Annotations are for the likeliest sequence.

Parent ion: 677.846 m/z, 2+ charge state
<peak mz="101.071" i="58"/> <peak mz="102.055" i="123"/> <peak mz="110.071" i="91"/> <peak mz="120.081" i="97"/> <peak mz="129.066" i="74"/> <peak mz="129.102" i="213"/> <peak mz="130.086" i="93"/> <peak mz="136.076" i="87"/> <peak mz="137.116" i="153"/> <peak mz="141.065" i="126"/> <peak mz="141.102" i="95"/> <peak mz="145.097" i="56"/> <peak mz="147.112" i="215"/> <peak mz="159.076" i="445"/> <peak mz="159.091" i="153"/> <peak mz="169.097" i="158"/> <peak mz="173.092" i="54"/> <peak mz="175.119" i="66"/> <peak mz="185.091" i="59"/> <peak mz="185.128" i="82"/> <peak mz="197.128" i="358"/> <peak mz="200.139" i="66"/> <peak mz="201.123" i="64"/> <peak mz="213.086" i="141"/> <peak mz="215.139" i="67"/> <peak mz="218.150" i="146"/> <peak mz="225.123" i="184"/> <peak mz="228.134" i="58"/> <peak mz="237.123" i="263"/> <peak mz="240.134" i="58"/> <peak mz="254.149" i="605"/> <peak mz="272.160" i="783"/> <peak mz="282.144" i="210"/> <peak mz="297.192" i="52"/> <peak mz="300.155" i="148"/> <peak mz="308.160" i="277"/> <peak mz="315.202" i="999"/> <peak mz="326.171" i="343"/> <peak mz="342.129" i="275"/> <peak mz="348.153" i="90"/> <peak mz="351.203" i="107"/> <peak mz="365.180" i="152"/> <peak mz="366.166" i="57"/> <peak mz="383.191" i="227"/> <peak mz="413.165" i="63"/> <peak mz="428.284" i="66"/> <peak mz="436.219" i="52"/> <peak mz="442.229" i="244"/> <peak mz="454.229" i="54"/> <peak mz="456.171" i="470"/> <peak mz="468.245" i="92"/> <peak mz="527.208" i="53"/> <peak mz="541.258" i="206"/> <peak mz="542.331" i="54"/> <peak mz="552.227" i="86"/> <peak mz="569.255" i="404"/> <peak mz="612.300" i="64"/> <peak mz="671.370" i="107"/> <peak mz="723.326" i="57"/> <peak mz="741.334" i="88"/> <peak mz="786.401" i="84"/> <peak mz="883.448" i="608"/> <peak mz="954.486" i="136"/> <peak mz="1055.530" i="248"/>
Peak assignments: y1 (147.112); y2 (218.150); y3 (315.202); y4 (428.284); y5 (542.331); y6 (671.370); y7 (786.401); y8 (883.448); y8²⁺ (442.229); y9 (954.486); y10 (1055.530); b2 (300.155); y1-H2O (129.102); y1-NH3 (130.086); y2-H2O (200.139); y2-NH3 (201.123); y3-H2O (297.192); b2-H2O (282.144); b3-H2O (383.191); b4-H2O (454.229); a1 (159.076); a2 (272.160); internal-AP-CO (141.102); internal-TA-CO (145.097); internal-AP (169.097); internal-TA (173.092); internal-PD-CO (185.091); internal-LT-H2O (197.128); internal-PD (213.086); internal-LT (215.139); internal-NI (228.134); internal-PDE (342.129); internal-APDE (413.165); internal-PDEN (456.171); internal-PDENI (569.255); imm(E) (102.055)
Proposed sequence: E[+57.0215]LTAPDENIPAK
ID confidence: 0.60
Also possible: [+57.0215]-ELTAPDENIPAK (0.10); something else (0.30)
Observed mass: 1353.677 Da

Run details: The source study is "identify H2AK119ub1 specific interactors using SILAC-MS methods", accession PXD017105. organism=Homo sapiens. Sample details: strain: HEK293T; material: nuclear extract pull-down; extract: mononucleosome pull-down, in-gel digest; bait: H2AK119ub1 mononucleosome and unmodified H2A mononucleosome mixed. The protease used was trypsin. Instrument: Q Exactive; fragmentation: HCD.